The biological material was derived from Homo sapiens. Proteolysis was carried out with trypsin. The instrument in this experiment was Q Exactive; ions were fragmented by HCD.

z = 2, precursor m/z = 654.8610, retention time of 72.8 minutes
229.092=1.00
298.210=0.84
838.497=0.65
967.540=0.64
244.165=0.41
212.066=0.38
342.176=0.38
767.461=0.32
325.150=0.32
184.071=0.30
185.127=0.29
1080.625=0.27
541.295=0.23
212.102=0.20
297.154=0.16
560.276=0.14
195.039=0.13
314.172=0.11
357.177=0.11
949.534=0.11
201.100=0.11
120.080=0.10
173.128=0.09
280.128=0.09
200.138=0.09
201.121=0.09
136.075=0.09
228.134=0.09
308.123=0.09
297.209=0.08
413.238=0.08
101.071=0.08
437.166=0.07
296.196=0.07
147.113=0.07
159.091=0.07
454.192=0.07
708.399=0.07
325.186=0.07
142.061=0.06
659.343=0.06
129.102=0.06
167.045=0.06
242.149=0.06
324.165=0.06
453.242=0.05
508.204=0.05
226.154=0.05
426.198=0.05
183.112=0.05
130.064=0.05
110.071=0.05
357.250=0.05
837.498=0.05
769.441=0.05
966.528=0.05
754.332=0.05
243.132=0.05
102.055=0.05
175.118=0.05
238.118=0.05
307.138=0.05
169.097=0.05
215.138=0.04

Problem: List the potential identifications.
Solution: NNLEALLQDLR(+10.01) (high, 99%)

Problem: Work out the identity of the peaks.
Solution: 229.092 (b2); 298.210 (y2); 838.497 (y7); 967.540 (y8); 212.066 (b2-NH3); 342.176 (b3); 767.461 (y6); 325.150 (b3-NH3); 185.127 (y1); 1080.625 (y9); 541.295 (y4); 314.172 (int. LEA); 357.177 (int. NLE); 949.534 (y8-H2O); 201.100 (a2); 200.138 (int. NL-CO); 228.134 (int. NL); 413.238 (y3); 101.071 (Imm-Q); 454.192 (b4-NH3); 242.149 (int. LQ); 324.165 (b3-H2O); 243.132 (int. LE); 102.055 (Imm-E); 215.138 (int. LE-CO)

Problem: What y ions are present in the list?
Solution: y1, y2, y3, y4, y6, y7, y8 and y9.